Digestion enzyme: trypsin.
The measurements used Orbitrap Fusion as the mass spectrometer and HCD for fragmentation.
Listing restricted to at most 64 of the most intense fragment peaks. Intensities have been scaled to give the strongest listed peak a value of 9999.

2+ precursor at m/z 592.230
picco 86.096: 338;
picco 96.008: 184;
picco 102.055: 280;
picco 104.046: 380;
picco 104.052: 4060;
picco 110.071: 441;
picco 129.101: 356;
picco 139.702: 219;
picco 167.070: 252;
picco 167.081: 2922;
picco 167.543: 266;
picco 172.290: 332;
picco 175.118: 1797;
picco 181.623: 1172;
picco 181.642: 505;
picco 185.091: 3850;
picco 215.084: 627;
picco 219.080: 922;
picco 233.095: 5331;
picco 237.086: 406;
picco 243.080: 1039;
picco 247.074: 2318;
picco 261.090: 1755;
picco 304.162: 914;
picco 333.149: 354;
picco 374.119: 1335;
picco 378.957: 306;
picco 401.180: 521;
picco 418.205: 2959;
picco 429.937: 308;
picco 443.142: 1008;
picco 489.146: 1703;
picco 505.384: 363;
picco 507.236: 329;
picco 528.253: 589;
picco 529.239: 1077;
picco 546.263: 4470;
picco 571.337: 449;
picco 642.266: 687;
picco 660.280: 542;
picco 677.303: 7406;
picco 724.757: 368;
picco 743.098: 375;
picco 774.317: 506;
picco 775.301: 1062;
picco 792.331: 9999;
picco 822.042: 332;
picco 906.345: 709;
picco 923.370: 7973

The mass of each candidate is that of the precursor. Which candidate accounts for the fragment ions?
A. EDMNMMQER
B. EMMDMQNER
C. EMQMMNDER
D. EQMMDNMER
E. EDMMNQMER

Option B, EMMDMQNER.

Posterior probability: 0.99
Matched peaks:
m/z 175.118: y1
m/z 304.162: y2
m/z 418.205: y3
m/z 546.263: y4
m/z 677.303: y5
m/z 792.331: y6
m/z 923.370: y7
m/z 261.090: b2
m/z 401.180: y3-NH3
m/z 528.253: y4-H2O
m/z 529.239: y4-NH3
m/z 660.280: y5-NH3
m/z 774.317: y6-H2O
m/z 775.301: y6-NH3
m/z 906.345: y7-NH3
m/z 243.080: b2-H2O
m/z 374.119: b3-H2O
m/z 489.146: b4-H2O
m/z 102.055: a1
m/z 233.095: a2
m/z 219.080: int(MD-CO)
m/z 247.074: int(MD)
m/z 104.052: imm(M)